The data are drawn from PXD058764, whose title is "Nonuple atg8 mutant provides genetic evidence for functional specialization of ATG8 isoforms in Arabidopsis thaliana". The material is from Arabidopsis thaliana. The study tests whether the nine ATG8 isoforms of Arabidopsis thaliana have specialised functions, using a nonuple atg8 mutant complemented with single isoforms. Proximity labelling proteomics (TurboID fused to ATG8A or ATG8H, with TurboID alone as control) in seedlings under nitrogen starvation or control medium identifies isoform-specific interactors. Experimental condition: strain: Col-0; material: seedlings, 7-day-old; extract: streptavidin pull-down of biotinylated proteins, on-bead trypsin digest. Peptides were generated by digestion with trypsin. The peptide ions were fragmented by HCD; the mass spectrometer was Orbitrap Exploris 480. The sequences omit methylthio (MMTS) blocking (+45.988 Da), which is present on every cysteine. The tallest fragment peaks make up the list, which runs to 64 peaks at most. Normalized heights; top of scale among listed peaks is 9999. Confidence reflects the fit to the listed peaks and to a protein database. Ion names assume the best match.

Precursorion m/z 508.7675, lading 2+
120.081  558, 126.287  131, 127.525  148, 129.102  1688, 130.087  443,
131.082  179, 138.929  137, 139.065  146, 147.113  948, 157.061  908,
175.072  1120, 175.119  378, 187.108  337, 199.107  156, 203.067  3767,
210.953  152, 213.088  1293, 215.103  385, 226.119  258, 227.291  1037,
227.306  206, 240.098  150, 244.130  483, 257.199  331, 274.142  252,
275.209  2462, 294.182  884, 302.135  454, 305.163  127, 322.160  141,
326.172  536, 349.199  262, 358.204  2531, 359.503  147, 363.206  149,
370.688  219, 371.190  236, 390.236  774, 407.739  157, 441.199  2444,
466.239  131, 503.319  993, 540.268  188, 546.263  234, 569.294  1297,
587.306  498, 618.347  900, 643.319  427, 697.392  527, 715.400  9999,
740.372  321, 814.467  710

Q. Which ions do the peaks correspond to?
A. 147.113 -> y1 +K | 275.209 -> y2 +K | 390.236 -> y3 +D | 503.319 -> y4 +I | 618.347 -> y5 +D | 715.400 -> y6 +P | 358.204 -> y6(2+) | 814.467 -> y7 +V | 407.739 -> y7(2+) | 203.067 -> b2 +SD | 302.135 -> b3 +V | 129.102 -> y1-18 | 130.087 -> y1-17 | 257.199 -> y2-18 | 697.392 -> y6-18 | 349.199 -> y6-18(2+) | 175.072 -> a2 | 274.142 -> a3 | 187.108 -> DV-28 internal | 213.088 -> PD internal | 215.103 -> DV internal | 244.130 -> DK internal | 326.172 -> PDI internal | 441.199 -> PDID internal | 569.294 -> PDIDK internal

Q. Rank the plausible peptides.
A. SDVPDIDKK
Confidence: 99%

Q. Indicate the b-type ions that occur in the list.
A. b2 and b3.